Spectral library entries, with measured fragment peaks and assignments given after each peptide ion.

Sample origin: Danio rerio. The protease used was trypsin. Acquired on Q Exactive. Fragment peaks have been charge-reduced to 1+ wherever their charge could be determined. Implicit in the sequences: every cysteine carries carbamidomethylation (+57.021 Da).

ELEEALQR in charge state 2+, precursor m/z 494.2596
101.071 (I=23) (imm Q); 102.055 (I=54) (a1); 104.582 (I=2); 120.081 (I=7)
129.066 (I=8); 129.103 (I=16); 130.050 (I=7); 130.086 (I=8)
131.081 (I=4); 136.076 (I=7); 140.969 (I=2); 141.065 (I=7)
147.113 (I=14); 157.134 (I=7) (int(AL-CO)); 159.076 (I=5); 170.117 (I=2)
171.112 (I=7); 173.092 (I=4) (int(EA-CO)); 175.119 (I=41) (y1); 181.097 (I=3)
185.129 (I=5) (int(AL)); 187.071 (I=4); 197.128 (I=63); 201.087 (I=5) (int(EA))
201.122 (I=6); 213.088 (I=4); 215.139 (I=100) (a2); 225.123 (I=29) (b2-H2O)
228.135 (I=3); 241.081 (I=21) (int(EE-H2O)); 242.150 (I=4) (int(LQ)); 243.134 (I=18) (b2)
258.108 (I=8); 259.091 (I=20) (int(EE)); 268.140 (I=5); 286.150 (I=12) (y2-NH3)
294.180 (I=4); 303.177 (I=43) (y2); 312.119 (I=3) (int(EEA-H2O)); 325.186 (I=4)
326.171 (I=6); 330.129 (I=6) (int(EEA)); 354.167 (I=13) (b3-H2O); 399.235 (I=3) (y3-NH3)
416.261 (I=37) (y3); 483.206 (I=3) (b4-H2O); 487.298 (I=82) (y4); 490.591 (I=3)
554.241 (I=3) (b5-H2O); 598.327 (I=10) (y5-H2O); 616.341 (I=85) (y5); 621.250 (I=3)
687.376 (I=8); 688.383 (I=8); 709.352 (I=6); 715.102 (I=3)
727.366 (I=23) (y6-H2O); 745.382 (I=88) (y6)
How sure: 0.99

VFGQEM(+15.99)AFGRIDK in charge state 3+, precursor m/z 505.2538
101.071 (I=10) (imm Q); 110.072 (I=24); 120.081 (I=100) (imm F); 129.066 (I=3)
129.102 (I=22) (y1-H2O); 130.065 (I=4); 130.087 (I=12) (y1-NH3); 132.081 (I=4)
136.076 (I=24); 141.066 (I=4); 141.102 (I=5); 147.113 (I=26) (y1)
158.093 (I=3); 159.092 (I=19); 169.061 (I=6); 169.097 (I=3)
175.118 (I=7); 186.087 (I=17); 187.108 (I=4); 189.087 (I=5)
199.071 (I=4); 202.052 (I=5); 216.123 (I=40); 219.149 (I=38) (a2)
234.124 (I=6); 247.145 (I=6) (b2); 262.139 (I=9) (y2); 267.030 (I=5)
272.176 (I=5); 275.125 (I=4); 284.056 (I=13); 288.202 (I=6)
296.057 (I=8); 298.102 (I=4); 310.175 (I=12); 324.145 (I=4)
341.079 (I=9); 341.217 (I=6); 341.719 (I=7); 403.727 (I=3) (y7++)
417.247 (I=5); 484.259 (I=5); 500.761 (I=4); 532.267 (I=4)
572.286 (I=6); 584.373 (I=6); 588.347 (I=11) (y5); 675.840 (I=7)
681.427 (I=12); 695.333 (I=5); 708.339 (I=9); 735.406 (I=9) (y6)
806.446 (I=10) (y7); 842.394 (I=5); 943.452 (I=6); 953.483 (I=6) (y8)
956.432 (I=6); 991.590 (I=6); 1018.526 (I=9) (y9-CH4SO); 1080.510 (I=3)
1203.610 (I=19) (y11-CH4SO); 1228.499 (I=8); 1267.611 (I=26) (y11); 1412.676 (I=30)
How sure: 0.99

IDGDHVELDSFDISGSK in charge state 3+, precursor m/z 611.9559
101.071 (I=6); 102.055 (I=10) (imm E); 110.072 (I=42) (imm H); 120.081 (I=95) (imm F)
129.102 (I=33) (y1-H2O); 130.086 (I=20) (y1-NH3); 133.064 (I=9); 136.076 (I=53)
147.113 (I=34) (y1); 153.343 (I=6); 158.092 (I=6); 159.112 (I=9)
175.119 (I=25); 183.113 (I=21); 185.165 (I=11); 187.108 (I=7)
187.144 (I=11); 199.181 (I=7); 201.123 (I=43) (a2); 207.113 (I=20) (int(SF-CO))
213.160 (I=12); 215.139 (I=12) (int(EL-CO)); 229.118 (I=48) (b2); 234.145 (I=18) (y2)
235.108 (I=8) (int(SF)); 243.134 (I=16) (int(EL)); 263.103 (I=8) (int(FD)); 291.166 (I=40) (y3)
292.103 (I=6); 310.113 (I=27) (int(GDH)); 338.132 (I=15); 350.135 (I=8) (int(DSF))
360.186 (I=9) (y4-H2O); 378.199 (I=68) (y4); 397.146 (I=7); 409.182 (I=8) (int(GDHV))
425.141 (I=30) (int(DGDH)); 491.282 (I=46) (y5); 496.212 (I=8); 524.208 (I=20)
538.224 (I=33) (b5); 606.309 (I=100) (y6); 609.298 (I=9) (a6); 637.296 (I=14) (b6)
651.308 (I=6); 653.246 (I=24); 654.260 (I=6); 717.344 (I=8) (y13++)
748.331 (I=7) (b7-H2O); 753.377 (I=41) (y7); 766.335 (I=49) (b7); 840.411 (I=36) (y8)
881.361 (I=26); 955.435 (I=36) (y9); 994.445 (I=15) (b9); 1068.515 (I=25) (y10)
1070.439 (I=6); 1081.461 (I=7); 1197.559 (I=33) (y11); 1230.488 (I=7)
1296.615 (I=14) (y12); 1605.734 (I=31) (y15); 1702.759 (I=20) (y16-H2O); 1720.759 (I=77) (y16)
How sure: 0.99

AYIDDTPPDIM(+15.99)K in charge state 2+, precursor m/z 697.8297
101.071 (I=6); 102.055 (I=4); 110.072 (I=12); 120.081 (I=7)
129.066 (I=3); 129.102 (I=10) (y1-H2O); 130.065 (I=3); 130.086 (I=7) (y1-NH3)
133.076 (I=17); 136.076 (I=45) (imm Y); 141.102 (I=3); 145.097 (I=8)
147.113 (I=10) (y1); 152.070 (I=3); 158.093 (I=2); 159.092 (I=5)
171.077 (I=3); 173.092 (I=8); 173.129 (I=4); 175.119 (I=4)
185.026 (I=5); 186.087 (I=3); 201.124 (I=8); 202.053 (I=27)
207.113 (I=36) (a2); 213.032 (I=22); 214.097 (I=2); 218.047 (I=4)
229.118 (I=3); 235.107 (I=24) (b2); 249.159 (I=4); 267.029 (I=25)
284.056 (I=100); 288.203 (I=3); 294.147 (I=4) (y2); 296.055 (I=10)
299.139 (I=5); 300.050 (I=6); 310.139 (I=5) (int(PPD)); 316.047 (I=3)
332.107 (I=2) (int(DDT)); 334.055 (I=2); 341.079 (I=15); 344.146 (I=2) (int(IDD))
414.235 (I=4); 478.233 (I=6); 555.312 (I=3) (y5-CH4SO); 583.392 (I=2)
584.395 (I=3); 619.309 (I=3) (y5); 631.338 (I=5); 641.294 (I=3)
652.367 (I=14) (y6-CH4SO); 685.330 (I=5); 716.364 (I=30) (y6); 753.405 (I=2)
817.416 (I=3) (y7); 841.416 (I=2); 896.391 (I=3); 983.464 (I=6) (y9-CH4SO)
1047.448 (I=10); 1079.513 (I=2); 1096.556 (I=4) (y10-CH4SO); 1160.552 (I=3) (y10)
How sure: 0.99

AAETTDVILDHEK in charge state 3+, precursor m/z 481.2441
100.076 (I=6); 101.071 (I=8); 102.055 (I=34) (imm E); 110.072 (I=26) (imm H)
115.087 (I=100) (a2); 120.081 (I=21); 129.102 (I=35) (y1-H2O); 130.086 (I=26) (y1-NH3)
131.081 (I=8); 136.076 (I=28); 140.071 (I=9); 141.102 (I=6)
143.082 (I=62) (b2); 147.113 (I=28) (y1); 155.081 (I=11); 158.081 (I=6)
159.076 (I=7); 173.092 (I=32) (int(AE-CO)); 173.128 (I=6); 175.107 (I=8) (int(TT-CO))
185.092 (I=23) (int(TT-H2O)); 185.165 (I=7); 187.107 (I=10) (int(DV-CO)); 187.144 (I=12)
195.076 (I=6); 201.087 (I=26) (int(AE)); 201.123 (I=9) (int(LD-CO)); 203.102 (I=17) (int(TT))
207.112 (I=7) (y3++); 213.033 (I=19); 213.086 (I=13) (int(ET-H2O)); 215.102 (I=7) (int(DV))
215.139 (I=7); 217.082 (I=12) (int(TD)); 229.119 (I=7) (int(LD)); 231.097 (I=6) (int(ET))
244.165 (I=19); 246.126 (I=7); 253.092 (I=8) (int(DH)); 258.146 (I=7) (y2-H2O)
260.196 (I=8); 267.108 (I=12) (int(HE)); 276.156 (I=7) (y2); 296.124 (I=5)
314.134 (I=7); 316.151 (I=12) (int(TDV)); 318.129 (I=12) (int(TTD)); 366.176 (I=10) (int(LDH))
411.151 (I=8); 413.214 (I=25) (y3); 429.162 (I=18); 471.752 (I=6)
495.218 (I=8) (int(LDHE)); 528.239 (I=32) (y4); 585.804 (I=6) (y10++); 587.301 (I=7)
641.323 (I=69) (y5); 657.321 (I=6); 754.407 (I=66) (y6); 761.407 (I=6)
770.405 (I=7); 853.475 (I=12) (y7); 968.508 (I=26) (y8); 1069.538 (I=12) (y9)
How sure: 0.99

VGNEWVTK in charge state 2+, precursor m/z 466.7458
101.071 (I=2); 102.055 (I=7) (imm E); 104.053 (I=3); 110.072 (I=4)
115.050 (I=2); 120.081 (I=12); 129.102 (I=26) (a2); 130.086 (I=13) (y1-NH3)
136.076 (I=6); 143.118 (I=3); 147.113 (I=29) (y1); 152.226 (I=2)
157.097 (I=24) (b2); 159.078 (I=5); 159.092 (I=9) (imm W); 171.113 (I=3)
172.071 (I=6) (int(GN)); 173.129 (I=6) (int(VT-CO)); 175.119 (I=4); 187.072 (I=3)
187.107 (I=2); 201.122 (I=17) (int(VT)); 224.293 (I=2); 230.149 (I=5) (y2-H2O)
244.092 (I=8) (int(NE)); 244.166 (I=4); 248.160 (I=32) (y2); 271.140 (I=4) (b3)
284.089 (I=2); 301.113 (I=11) (int(GNE)); 316.123 (I=2); 347.227 (I=17) (y3)
355.162 (I=2); 377.498 (I=2); 400.182 (I=2) (b4); 430.171 (I=6) (int(NEW))
442.172 (I=8); 459.198 (I=2); 470.167 (I=4); 477.728 (I=2)
487.194 (I=8) (int(GNEW)); 533.309 (I=14) (y4); 541.240 (I=2); 569.232 (I=3) (b5-NH3)
586.259 (I=14) (b5); 589.303 (I=6); 644.340 (I=3) (y5-H2O); 662.351 (I=6) (y5)
776.390 (I=24) (y6); 815.401 (I=3) (y7-H2O); 816.391 (I=13) (y7-NH3); 817.380 (I=4)
833.414 (I=100) (y7); 835.402 (I=4)
How sure: 0.99